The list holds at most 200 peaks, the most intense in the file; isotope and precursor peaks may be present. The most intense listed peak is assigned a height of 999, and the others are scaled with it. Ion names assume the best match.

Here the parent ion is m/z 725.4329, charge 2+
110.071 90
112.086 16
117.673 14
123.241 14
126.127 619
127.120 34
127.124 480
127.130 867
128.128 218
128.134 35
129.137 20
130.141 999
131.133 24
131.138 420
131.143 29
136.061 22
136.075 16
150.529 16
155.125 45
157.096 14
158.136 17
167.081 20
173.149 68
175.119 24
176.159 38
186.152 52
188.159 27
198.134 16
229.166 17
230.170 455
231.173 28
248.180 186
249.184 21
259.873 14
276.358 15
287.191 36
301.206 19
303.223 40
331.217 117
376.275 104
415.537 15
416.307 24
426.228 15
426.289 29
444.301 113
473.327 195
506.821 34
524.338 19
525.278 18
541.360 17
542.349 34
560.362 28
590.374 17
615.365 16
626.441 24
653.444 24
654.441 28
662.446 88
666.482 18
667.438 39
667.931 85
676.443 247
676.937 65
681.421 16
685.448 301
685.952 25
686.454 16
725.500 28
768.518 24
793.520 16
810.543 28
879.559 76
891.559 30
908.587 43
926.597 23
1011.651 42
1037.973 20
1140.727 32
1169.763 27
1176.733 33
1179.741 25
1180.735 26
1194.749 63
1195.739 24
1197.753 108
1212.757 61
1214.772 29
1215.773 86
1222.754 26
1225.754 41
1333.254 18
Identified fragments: y(1) 376.28, y(2) 473.33, b(1) 331.22, b(2) 444.30, b(3) 541.36, b(4) 654.44, b(5) 810.54, y(3)-H3PO4 542.35, y(6)-H3PO4 908.59, b(2)-H2O 426.29, b(6)-H3PO4 879.56, a(1) 303.22, a(2) 416.31, a(4) 626.44, parent-H3PO4++ 676.44, imm(R-NH3) 112.09, whole tag 230.17, reporter ion 126.13, reporter ion 127.12, reporter ion 127.12, reporter ion 127.13, reporter ion 128.13, reporter ion 128.13, reporter ion 129.14, reporter ion 130.14, reporter ion 131.13, reporter ion 131.14, reporter ion 131.14, whole tag 13C 231.17
Call: [+229.1629]-TLPIRS[+79.9663]PK[+229.1629] (very strong)
PTMs: a TMT 6/10/11-plex tag on the N-terminus, phosphorylation on S6 and a TMT 6/10/11-plex tag on K8
Molecular formula: C57[13C]8H115N14[15N]2O18P
Share of listed intensity explained: 69%
Measured neutral mass: 1448.851 Da
Stretches of unproven order: none

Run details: Taxon: Homo sapiens. Digested with trypsin. Analysis was carried out on Q Exactive.